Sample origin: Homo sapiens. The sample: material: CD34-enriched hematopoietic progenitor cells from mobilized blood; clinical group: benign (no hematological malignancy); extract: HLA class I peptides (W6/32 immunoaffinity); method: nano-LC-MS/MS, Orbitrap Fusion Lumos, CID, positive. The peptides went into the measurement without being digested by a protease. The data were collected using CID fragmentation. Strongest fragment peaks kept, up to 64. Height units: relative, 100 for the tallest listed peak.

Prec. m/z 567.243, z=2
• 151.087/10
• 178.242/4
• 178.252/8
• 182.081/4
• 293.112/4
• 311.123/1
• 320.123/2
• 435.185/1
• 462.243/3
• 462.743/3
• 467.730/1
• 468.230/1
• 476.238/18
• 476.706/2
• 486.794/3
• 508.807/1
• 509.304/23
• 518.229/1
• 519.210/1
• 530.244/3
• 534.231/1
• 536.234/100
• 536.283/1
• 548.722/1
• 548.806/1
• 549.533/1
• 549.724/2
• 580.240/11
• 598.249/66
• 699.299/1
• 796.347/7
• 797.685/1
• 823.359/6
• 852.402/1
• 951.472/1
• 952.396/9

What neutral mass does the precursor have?
First m/z − 1.00728, then × 2: 1132.471 Da.

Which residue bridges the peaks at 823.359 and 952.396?
Difference 129.037, in line with glutamate (E) (residue mass 129.043).

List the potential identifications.
YSSPYPQEY [near certain, 99%]

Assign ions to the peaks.
182.081 → y1+
311.123 → y2+
536.234 → y4+
699.299 → y5+
796.347 → y6+
435.185 → b4+
598.249 → b5+
823.359 → b7+
952.396 → b8+
293.112 → y2-H2O+
519.210 → y4-NH3+
320.123 → b3-H2O+
580.240 → b5-H2O+

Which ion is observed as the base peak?
It is y4+ at m/z 536.234: the last 4 residues (PQEY), charge 1+.